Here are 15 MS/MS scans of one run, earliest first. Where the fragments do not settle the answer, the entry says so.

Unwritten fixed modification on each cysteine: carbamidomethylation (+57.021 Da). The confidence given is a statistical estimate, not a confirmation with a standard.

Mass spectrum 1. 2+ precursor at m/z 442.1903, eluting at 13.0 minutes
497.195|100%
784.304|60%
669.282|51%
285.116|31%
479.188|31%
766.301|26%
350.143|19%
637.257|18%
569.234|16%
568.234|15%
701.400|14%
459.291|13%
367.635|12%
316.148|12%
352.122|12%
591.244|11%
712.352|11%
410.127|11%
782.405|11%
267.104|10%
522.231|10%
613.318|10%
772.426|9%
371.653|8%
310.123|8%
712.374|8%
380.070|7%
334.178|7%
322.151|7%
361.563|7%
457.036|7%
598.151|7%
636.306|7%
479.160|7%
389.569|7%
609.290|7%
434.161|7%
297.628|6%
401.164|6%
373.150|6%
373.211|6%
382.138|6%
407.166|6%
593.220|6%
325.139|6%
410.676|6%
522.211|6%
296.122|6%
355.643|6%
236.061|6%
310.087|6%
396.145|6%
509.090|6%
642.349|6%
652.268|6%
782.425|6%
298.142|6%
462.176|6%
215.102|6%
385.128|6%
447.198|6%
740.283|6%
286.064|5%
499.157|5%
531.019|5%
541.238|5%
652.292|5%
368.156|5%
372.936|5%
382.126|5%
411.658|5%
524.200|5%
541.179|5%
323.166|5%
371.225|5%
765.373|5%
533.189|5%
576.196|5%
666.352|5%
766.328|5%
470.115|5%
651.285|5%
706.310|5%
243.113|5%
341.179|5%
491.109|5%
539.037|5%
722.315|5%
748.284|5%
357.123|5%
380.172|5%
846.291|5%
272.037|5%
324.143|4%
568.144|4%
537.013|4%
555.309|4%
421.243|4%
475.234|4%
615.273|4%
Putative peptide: VDTAPDHE
Probability: 0.99
Alternative assignments: none found
Share of listed intensity explained: 39% | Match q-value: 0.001 | Protein match: Proline iminopeptidase (CCNA_01567, A0A0H3C8E6) | Measured neutral mass: 882.366 Da
Identified fragments:
b2	215.102
y2-H2O	267.104
y2	285.116
b3-H2O	298.142
b3	316.148
internal PDH	350.143
y3-H2O	382.138
y4-H2O	479.188
y4	497.195
y5	568.234
y6	669.282
y7-H2O	766.301
y7	784.304

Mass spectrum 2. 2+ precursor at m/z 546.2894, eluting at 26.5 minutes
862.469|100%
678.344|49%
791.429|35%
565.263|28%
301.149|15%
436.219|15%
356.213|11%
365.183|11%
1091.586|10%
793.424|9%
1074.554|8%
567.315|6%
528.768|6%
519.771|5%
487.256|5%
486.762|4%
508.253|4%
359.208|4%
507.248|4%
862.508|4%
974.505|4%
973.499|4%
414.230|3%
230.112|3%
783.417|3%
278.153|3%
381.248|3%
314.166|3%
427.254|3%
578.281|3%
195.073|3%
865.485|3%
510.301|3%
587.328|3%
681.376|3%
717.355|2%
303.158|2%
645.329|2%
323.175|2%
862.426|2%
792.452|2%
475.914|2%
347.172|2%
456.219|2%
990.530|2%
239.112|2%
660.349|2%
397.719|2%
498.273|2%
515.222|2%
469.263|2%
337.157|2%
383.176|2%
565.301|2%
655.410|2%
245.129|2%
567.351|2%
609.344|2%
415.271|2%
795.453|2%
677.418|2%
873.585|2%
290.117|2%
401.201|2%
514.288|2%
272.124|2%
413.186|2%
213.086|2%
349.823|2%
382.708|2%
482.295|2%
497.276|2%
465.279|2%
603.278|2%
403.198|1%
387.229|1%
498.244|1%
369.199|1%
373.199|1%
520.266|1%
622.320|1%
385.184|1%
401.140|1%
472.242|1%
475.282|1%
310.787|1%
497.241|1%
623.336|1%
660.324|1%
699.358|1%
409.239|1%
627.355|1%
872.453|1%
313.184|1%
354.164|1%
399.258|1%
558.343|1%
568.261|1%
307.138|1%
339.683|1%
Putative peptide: TQALIQ[Deamidated]ASMK
Probability: 0.99
Alternative assignments: none found
Share of listed intensity explained: 60% | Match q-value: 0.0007 | Protein match: Chaperone protein DnaK (dnaK, P20442) | Measured neutral mass: 1090.564 Da
Identified fragments:
b2-NH3	213.086
b2	230.112
y2	278.153
internal ASM	290.117
b3	301.149
internal QAL	313.184
y3-H2O	347.172
y3	365.183
internal IQ[Deamidated]AS	401.201
b4	414.230
internal ALIQ[Deamidated]	427.254
y4	436.219
y9-H2O++	486.762
y9-NH3++	487.256
y5	565.263
y6	678.344
y7	791.429
y8	862.469
y9-NH3	973.499
y9-NH3 isotope	974.505
y9	990.530

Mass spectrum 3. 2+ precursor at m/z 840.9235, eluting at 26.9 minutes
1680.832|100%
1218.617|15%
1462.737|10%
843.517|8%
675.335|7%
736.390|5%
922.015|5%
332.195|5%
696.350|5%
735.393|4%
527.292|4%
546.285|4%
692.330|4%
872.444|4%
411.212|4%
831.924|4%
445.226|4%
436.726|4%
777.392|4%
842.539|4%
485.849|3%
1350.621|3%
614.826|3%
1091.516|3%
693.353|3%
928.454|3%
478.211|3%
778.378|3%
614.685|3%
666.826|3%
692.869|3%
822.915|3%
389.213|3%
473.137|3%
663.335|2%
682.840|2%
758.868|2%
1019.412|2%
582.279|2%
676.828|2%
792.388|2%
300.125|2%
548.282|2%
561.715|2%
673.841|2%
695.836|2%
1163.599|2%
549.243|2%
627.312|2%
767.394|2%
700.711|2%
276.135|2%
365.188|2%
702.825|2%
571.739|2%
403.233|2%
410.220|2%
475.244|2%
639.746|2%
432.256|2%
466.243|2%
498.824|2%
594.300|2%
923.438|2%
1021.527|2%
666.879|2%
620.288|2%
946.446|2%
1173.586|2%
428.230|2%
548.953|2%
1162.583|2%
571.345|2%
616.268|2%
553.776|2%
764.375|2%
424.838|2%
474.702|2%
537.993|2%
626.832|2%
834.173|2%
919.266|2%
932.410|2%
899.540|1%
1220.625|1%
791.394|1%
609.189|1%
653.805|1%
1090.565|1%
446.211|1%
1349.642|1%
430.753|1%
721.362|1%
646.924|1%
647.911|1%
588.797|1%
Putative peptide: FAIMGAAFHHAVHGSK
Probability: 0.99
Alternative assignments: none found
Share of listed intensity explained: 52% | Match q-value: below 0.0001 | Protein match: Phosphate acyltransferase (plsX, Q9A8I5) | Measured neutral mass: 1679.832 Da
Identified fragments:
b3	332.195
y4-H2O	410.220
y4	428.230
y8++	436.726
b4-H2O	445.226
y5	527.292
b12++	627.312
y13-NH3++	666.826
y13++	675.335
b13++	695.836
y7	735.393
b15-H2O++	758.868
y15++	767.394
b8-H2O	791.394
prec-H2O++	831.924
y8	872.444
b9-H2O	928.454
b9	946.446
y10	1090.565
y12	1218.617
y13	1349.642
y14	1462.737
prec	1680.832

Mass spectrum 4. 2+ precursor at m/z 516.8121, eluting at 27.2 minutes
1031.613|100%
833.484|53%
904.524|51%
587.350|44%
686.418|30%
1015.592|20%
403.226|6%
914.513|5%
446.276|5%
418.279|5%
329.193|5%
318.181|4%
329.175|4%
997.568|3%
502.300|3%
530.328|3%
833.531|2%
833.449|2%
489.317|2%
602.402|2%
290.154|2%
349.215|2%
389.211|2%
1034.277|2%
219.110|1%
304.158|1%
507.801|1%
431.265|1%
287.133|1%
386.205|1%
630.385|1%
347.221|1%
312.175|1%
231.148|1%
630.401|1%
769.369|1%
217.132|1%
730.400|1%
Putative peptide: KAFVALVER
Probability: 0.99
Alternative assignments: none found
Share of listed intensity explained: 57% | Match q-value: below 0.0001 | Protein match: 4-hydroxy-tetrahydrodipicolinate synthase (dapA, Q9A900) | Measured neutral mass: 1031.610 Da
Identified fragments:
y2-NH3	287.133
y2	304.158
internal AFV	318.181
b3-H2O	329.193
y3-NH3	386.205
y3	403.226
a4	418.279
internal FVAL	431.265
b4	446.276
prec-H2O++	507.801
y5	587.350
a6	602.402
b6	630.401
y6	686.418
y7	833.484
y8	904.524

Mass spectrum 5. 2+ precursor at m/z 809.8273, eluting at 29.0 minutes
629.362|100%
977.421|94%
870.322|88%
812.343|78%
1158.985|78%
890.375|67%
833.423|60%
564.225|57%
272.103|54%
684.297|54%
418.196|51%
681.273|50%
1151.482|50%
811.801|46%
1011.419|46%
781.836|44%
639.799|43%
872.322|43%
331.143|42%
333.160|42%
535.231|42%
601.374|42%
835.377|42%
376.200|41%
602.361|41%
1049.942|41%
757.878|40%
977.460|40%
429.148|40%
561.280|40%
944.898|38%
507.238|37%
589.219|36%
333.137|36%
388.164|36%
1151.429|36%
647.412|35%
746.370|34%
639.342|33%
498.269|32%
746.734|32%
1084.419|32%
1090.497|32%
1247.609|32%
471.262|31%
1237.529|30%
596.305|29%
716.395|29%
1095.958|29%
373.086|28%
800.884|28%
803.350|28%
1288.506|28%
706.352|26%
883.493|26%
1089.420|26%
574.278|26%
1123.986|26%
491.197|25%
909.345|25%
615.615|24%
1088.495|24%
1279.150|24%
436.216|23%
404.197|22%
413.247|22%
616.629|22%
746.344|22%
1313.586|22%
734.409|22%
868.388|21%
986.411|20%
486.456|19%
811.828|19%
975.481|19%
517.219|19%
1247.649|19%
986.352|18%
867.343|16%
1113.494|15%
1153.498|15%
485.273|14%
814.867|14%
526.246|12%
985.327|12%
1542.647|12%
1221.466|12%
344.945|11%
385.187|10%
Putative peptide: MGAAGFVDCPYCDR
Probability: 0.65
Alternative assignments: none found
Measured neutral mass: 1617.640 Da
Identified fragments:
b4	331.143
b5	388.164
a6	507.238
b6-H2O	517.219
b6	535.231
y6	870.322
y8	1084.419
y10	1288.506

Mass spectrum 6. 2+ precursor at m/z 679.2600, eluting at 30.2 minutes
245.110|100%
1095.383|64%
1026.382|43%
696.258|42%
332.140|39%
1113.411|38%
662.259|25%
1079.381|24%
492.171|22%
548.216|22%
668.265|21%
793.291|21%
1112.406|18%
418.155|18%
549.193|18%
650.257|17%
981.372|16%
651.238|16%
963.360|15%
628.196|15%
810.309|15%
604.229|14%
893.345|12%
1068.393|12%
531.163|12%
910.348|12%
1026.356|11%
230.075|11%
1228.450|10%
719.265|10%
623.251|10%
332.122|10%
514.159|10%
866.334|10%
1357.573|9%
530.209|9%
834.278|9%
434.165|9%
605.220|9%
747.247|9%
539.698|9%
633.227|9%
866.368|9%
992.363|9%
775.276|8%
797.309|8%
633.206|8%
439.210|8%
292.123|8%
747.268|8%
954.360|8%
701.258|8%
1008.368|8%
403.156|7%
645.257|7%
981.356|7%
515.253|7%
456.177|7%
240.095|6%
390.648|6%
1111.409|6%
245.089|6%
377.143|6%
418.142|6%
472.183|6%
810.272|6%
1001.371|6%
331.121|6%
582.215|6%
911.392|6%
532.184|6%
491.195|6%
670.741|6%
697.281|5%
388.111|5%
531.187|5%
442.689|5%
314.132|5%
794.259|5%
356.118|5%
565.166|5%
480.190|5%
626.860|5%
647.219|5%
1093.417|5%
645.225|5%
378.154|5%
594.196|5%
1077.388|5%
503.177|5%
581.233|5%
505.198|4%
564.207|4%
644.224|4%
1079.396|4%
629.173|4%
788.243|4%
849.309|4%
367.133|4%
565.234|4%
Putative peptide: NDFDGFNTDSPE
Probability: 0.99
Alternative assignments: none found
Share of listed intensity explained: 53% | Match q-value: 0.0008 | Protein match: Vitamin B12 receptor (CCNA_01826, A0A0H3C7I0) | Measured neutral mass: 1356.505 Da
Identified fragments:
b2	230.075
y2	245.110
y3-H2O	314.132
internal NTD	331.121
y3	332.140
b3	377.143
internal NTDS	418.155
internal DGFN	434.165
b4	492.171
y5-H2O	530.209
b5-H2O	531.187
y5	548.216
b5	549.193
y6-NH3	645.225
y6	662.259
a6	668.265
prec-NH3++	670.741
b6	696.258
b7-NH3	793.291
b7	810.309
y8-NH3	849.309
y8	866.334
b8-H2O	893.345
y9-H2O	963.360
y9	981.372
b9-H2O	1008.368
b9	1026.382
b10-H2O	1095.383
y10-NH3	1111.409
b10	1113.411

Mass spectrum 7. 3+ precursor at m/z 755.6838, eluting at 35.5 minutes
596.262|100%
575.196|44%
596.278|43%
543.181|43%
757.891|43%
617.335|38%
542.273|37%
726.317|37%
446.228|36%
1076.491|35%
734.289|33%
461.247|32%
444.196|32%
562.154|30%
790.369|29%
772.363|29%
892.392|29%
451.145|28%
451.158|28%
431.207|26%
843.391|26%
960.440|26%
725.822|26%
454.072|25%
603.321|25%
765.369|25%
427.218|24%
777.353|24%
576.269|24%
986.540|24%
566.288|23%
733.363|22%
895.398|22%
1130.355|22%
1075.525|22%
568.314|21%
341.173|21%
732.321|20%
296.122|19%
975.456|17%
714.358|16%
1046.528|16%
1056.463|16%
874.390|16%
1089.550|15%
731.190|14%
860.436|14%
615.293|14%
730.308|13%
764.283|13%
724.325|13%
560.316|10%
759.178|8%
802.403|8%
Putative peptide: DVGATAQFAGGVPAMCDGVTQGR
Probability: 0.90
Alternative assignments: none found
Share of listed intensity explained: 29% | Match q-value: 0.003 | Protein match: Phosphogluconate dehydratase (edd, A0A0H3CB86) | Measured neutral mass: 2264.030 Da
Identified fragments:
y4	461.247
y5	560.316
internal PAMCD	575.196
y11++	596.262
y6	617.335
y7-H2O	714.358
b8-H2O	772.363
b8	790.369
b9-H2O	843.391
y8-H2O	874.390
y8	892.392
b11	975.456
y22++	1075.525

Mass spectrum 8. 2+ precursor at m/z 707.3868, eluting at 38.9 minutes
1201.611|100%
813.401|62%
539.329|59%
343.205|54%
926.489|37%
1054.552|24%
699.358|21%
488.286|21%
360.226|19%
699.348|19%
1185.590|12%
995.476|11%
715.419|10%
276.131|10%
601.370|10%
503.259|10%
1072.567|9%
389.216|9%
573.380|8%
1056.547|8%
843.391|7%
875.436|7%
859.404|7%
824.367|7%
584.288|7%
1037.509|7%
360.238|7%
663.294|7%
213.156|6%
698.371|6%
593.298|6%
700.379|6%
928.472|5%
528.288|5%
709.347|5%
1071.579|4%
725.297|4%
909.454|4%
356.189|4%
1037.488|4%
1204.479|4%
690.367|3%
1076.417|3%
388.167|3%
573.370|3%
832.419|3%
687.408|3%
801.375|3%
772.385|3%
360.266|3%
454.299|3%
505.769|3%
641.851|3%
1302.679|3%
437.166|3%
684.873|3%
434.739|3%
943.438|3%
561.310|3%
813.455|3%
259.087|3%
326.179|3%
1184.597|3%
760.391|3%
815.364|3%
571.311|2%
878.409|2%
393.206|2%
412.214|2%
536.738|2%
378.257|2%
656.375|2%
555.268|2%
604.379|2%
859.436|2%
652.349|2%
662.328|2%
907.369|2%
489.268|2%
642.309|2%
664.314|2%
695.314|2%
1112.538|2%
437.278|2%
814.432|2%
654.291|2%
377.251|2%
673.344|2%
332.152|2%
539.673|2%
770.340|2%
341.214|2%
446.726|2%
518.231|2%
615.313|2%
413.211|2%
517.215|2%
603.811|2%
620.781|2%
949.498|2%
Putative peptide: IVFQLNCPVPAR
Probability: 0.99
Alternative assignments: none found
Share of listed intensity explained: 64% | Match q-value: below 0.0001 | Protein match: Uncharacterized protein (CCNA_01026, A0A0H3C6A8) | Measured neutral mass: 1412.759 Da
Identified fragments:
b2	213.156
internal FQ	276.131
y3-NH3	326.179
y3	343.205
internal QLN	356.189
b3	360.226
internal LNC	388.167
internal FQL	389.216
b4	488.286
internal FQLN	503.259
y5	539.329
b5	601.370
prec-H2O++	698.371
y6	699.358
b6	715.419
y7	813.401
b7	875.436
y8-NH3	909.454
y8	926.489
y9-NH3	1037.509
y9	1054.552
b9	1071.579
y10-NH3	1184.597
y10	1201.611

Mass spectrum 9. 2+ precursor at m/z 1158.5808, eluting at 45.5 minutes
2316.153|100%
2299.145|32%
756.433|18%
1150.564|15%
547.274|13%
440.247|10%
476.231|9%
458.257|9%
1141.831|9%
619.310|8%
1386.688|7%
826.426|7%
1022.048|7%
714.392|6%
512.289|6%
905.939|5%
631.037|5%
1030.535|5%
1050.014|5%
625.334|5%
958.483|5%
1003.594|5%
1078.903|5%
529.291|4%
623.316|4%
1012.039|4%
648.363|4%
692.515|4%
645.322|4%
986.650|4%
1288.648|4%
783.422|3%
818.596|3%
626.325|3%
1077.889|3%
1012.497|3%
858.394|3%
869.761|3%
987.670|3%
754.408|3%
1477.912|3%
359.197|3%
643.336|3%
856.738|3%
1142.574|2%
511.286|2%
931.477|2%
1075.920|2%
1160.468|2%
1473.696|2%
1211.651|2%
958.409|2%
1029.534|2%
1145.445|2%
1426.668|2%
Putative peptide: ASTVVANLSDAEQVDGLVAKAEE
Probability: 0.99
Alternative assignments: none found
Share of listed intensity explained: 54% | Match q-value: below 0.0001 | Protein match: 3-oxoacyl-[acyl-carrier-protein] reductase (CCNA_01747, A0A0H3C8Q3) | Measured neutral mass: 2315.147 Da
Identified fragments:
b4	359.197
b5-H2O	440.247
b5	458.257
y4	476.231
b6-H2O	511.286
b6	529.291
y5	547.274
b7-H2O	625.334
b7-NH3	626.325
b7	643.336
b8	756.433
b9-NH3	826.426
y9	931.477
b10	958.483
b21-NH3++	1012.039
b11-NH3	1012.497
b11	1029.534
y10	1030.535
y14	1473.696
prec	2316.153

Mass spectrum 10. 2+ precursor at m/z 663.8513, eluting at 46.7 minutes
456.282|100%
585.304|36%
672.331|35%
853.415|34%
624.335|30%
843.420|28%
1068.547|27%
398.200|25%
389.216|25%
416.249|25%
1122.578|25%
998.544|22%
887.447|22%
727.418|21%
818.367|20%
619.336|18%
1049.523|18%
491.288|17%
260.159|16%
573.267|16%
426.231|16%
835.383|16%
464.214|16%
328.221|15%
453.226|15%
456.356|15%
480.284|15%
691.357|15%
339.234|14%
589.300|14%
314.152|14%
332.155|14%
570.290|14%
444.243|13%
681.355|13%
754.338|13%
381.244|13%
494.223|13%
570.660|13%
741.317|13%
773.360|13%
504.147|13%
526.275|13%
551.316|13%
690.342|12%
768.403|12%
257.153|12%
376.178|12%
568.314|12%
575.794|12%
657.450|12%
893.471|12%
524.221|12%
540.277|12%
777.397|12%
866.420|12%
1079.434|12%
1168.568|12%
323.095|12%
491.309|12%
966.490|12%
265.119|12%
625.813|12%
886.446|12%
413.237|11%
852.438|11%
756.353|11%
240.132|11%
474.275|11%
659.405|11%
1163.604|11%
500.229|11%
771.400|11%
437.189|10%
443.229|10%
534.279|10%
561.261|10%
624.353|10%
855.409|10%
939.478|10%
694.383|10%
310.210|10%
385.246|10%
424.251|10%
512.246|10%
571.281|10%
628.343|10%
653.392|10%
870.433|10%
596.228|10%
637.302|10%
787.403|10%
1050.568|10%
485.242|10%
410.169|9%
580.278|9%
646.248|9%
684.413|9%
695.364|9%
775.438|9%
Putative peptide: SSVGLYTYPVLQ
Probability: 0.75
Alternative assignments: none found
Measured neutral mass: 1325.688 Da
Identified fragments:
y2	260.159
a5	416.249
b5-H2O	426.231
b5	444.243
y4	456.282
b6-H2O	589.300
y5	619.336
b7-H2O	690.342
b8-H2O	853.415
y7-NH3	866.420
b10-H2O	1049.523

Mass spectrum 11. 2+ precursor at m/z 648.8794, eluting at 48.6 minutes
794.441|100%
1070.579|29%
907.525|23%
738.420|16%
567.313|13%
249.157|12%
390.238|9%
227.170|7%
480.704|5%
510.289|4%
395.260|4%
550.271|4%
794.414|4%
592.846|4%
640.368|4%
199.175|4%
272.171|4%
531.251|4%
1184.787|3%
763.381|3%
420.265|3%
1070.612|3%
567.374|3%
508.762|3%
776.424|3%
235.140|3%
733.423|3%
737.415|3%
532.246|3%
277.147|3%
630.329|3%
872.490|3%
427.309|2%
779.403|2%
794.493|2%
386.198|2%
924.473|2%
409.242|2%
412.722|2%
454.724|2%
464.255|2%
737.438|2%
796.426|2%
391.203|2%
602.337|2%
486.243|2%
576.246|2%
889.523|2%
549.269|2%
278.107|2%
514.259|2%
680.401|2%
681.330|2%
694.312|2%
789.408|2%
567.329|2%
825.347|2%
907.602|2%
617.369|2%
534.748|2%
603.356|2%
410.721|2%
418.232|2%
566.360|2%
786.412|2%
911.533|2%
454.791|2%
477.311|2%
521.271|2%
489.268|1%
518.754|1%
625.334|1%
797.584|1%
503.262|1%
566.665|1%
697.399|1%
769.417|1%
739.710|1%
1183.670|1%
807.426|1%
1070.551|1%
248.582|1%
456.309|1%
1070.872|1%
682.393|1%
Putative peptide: LLYLGGIGTYVK
Probability: 0.99
Alternative assignments: none found
Share of listed intensity explained: 51% | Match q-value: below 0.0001 | Protein match: NAD-specific glutamate dehydrogenase GdhZ (gdhZ, A0A0H3C571) | Measured neutral mass: 1295.744 Da
Identified fragments:
b3	390.238
y3	409.242
y4	510.289
y5	567.313
b6	617.369
prec-NH3++	640.368
y6	680.401
y7	737.415
y8-H2O	776.424
y8	794.441
y9-H2O	889.523
y9	907.525
y10	1070.579
y11	1183.670

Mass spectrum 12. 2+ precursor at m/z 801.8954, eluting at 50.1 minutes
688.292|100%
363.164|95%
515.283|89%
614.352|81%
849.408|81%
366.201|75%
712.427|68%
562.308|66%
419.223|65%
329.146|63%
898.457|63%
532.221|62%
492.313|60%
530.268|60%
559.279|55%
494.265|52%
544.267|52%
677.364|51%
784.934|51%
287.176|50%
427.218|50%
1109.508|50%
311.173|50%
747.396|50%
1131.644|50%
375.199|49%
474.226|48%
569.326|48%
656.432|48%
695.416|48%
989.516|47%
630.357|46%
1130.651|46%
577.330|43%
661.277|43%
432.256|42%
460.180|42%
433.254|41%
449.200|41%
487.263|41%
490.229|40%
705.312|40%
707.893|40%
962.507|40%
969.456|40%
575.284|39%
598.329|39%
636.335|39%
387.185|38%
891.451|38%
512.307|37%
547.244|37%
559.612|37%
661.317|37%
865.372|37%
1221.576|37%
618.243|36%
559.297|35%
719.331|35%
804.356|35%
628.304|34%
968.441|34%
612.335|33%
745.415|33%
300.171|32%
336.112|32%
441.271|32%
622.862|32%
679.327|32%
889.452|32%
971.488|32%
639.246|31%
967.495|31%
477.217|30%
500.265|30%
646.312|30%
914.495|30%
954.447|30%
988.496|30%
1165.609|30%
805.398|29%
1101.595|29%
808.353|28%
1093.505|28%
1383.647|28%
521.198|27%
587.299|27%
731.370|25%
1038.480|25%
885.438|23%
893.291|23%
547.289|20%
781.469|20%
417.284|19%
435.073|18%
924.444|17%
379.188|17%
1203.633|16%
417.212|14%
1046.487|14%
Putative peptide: GYDIAANYVAAQYAL
Probability: 0.60
Alternative assignments: none found
Measured neutral mass: 1601.776 Da
Identified fragments:
b3	336.112
y3	366.201
b4	449.200
y4	494.265
y6	636.335
b7-NH3	688.292
b7	705.312
y8	898.457
b10	1038.480
b11	1109.508

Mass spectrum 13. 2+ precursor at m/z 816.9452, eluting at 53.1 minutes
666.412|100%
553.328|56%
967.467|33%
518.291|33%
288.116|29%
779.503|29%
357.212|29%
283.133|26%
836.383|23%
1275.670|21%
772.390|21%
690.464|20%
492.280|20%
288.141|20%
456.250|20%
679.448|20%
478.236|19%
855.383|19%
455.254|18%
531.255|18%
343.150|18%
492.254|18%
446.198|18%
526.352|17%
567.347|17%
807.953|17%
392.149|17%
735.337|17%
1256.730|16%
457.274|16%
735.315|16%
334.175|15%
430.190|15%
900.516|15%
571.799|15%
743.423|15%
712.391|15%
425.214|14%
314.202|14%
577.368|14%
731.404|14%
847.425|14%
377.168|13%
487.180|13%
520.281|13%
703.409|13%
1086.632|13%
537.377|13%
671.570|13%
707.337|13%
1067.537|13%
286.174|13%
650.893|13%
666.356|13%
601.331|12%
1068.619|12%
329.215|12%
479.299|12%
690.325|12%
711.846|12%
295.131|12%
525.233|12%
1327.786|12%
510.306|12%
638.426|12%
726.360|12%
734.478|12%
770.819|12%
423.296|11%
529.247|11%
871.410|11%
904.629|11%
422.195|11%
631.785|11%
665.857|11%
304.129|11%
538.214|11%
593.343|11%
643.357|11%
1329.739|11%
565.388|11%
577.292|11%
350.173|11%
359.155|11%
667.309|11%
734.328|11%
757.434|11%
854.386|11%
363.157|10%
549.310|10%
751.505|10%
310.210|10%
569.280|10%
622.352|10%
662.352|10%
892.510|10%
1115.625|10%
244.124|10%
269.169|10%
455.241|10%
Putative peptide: ITAAPLVLGSYVAAGTE
Probability: 0.99
Alternative assignments: none found
Share of listed intensity explained: 29% | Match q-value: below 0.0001 | Protein match: Nickel-cobalt-cadmium resistance protein NccB (CCNA_02807, A0A0H3CAR8) | Measured neutral mass: 1631.876 Da
Identified fragments:
b3	286.174
y3-H2O	288.116
internal PLV	310.210
a4	329.215
internal YVA	334.175
b4	357.212
y4-H2O	359.155
y4	377.168
internal PLVL	423.296
y5-H2O	430.190
b6	567.347
a7	638.426
b7	666.412
a8	751.505
b8	779.503
prec-H2O++	807.953
y9-H2O	836.383
y9	854.386
y10	967.467
b11-H2O	1068.619
b11	1086.632
b13	1256.730
b14	1327.786

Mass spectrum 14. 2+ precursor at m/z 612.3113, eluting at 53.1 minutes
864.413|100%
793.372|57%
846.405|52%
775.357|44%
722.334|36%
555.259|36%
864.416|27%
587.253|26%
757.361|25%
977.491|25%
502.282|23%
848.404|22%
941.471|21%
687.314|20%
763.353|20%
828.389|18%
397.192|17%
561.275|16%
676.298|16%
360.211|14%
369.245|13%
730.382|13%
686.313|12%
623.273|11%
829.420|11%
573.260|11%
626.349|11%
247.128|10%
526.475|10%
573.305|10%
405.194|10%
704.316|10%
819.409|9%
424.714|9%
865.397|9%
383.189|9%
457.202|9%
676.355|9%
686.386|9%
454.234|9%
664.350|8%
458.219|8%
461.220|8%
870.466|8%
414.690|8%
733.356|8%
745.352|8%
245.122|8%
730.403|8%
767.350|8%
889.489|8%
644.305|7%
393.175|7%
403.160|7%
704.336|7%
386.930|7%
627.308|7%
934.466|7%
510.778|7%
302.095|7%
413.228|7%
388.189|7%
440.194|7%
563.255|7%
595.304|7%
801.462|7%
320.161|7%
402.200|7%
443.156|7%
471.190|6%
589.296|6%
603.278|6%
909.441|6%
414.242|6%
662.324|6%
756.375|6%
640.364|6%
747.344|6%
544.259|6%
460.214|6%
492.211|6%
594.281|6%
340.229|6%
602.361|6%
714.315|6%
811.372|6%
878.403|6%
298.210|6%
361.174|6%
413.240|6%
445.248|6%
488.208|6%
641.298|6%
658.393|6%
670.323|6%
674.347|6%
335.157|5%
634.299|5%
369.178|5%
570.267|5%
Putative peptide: TTTTSMVAALLD
Probability: 0.99
Alternative assignments: none found
Share of listed intensity explained: 34% | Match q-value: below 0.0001 | Protein match: UDP-N-acetylmuramate--L-alanine ligase (murC, B8H086) | Measured neutral mass: 1222.608 Da
Identified fragments:
y2	247.128
internal ALL	298.210
y3	360.211
internal AALL	369.245
b4	405.194
y4-H2O	413.240
y5	502.282
b6	623.273
b7	722.334
b8-H2O	775.357
b8	793.372
b9-H2O	846.405
b9	864.413
b10	977.491

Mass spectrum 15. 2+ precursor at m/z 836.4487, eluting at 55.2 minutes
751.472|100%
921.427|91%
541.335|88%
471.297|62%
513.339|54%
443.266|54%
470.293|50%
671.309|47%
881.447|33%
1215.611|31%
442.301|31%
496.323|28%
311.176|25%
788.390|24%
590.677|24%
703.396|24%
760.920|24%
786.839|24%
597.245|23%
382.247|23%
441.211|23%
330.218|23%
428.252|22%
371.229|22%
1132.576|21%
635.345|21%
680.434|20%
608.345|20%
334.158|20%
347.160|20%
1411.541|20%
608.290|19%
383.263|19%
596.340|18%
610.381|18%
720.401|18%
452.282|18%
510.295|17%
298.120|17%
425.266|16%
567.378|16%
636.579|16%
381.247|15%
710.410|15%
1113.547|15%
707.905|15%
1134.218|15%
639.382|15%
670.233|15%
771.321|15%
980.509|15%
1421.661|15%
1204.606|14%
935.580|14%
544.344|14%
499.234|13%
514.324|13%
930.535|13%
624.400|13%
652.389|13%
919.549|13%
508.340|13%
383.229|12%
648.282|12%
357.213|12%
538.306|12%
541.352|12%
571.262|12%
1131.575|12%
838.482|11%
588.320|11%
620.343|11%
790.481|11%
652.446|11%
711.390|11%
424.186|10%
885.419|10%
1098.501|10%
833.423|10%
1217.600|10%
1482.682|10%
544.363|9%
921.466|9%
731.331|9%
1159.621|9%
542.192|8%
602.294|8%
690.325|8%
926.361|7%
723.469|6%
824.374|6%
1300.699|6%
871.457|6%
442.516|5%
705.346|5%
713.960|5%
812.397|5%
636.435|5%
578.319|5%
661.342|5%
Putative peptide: VSGLLAPIPAASNFTVD
Probability: 0.90
Alternative assignments: none found
Share of listed intensity explained: 28% | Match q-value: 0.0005 | Protein match: Long-chain fatty acid transport protein (CCNA_02179, A0A0H3CA13) | Measured neutral mass: 1670.883 Da
Identified fragments:
y3	334.158
b4	357.213
internal SGLL	371.229
a5	442.301
b5-H2O	452.282
b5	470.293
a6	513.339
b6	541.335
a8	723.469
b8	751.472
y8	824.374
b10	919.549
y9	921.427
y11-H2O	1113.547
y11	1131.575

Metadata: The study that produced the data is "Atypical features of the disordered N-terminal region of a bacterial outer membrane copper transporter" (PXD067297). Taxon: Caulobacter vibrioides NA1000. Experimental condition: strain: NA1000; medium: PYE. Enzymatic digestion was performed using trypsin. The instrument in this experiment was timsTOF Pro.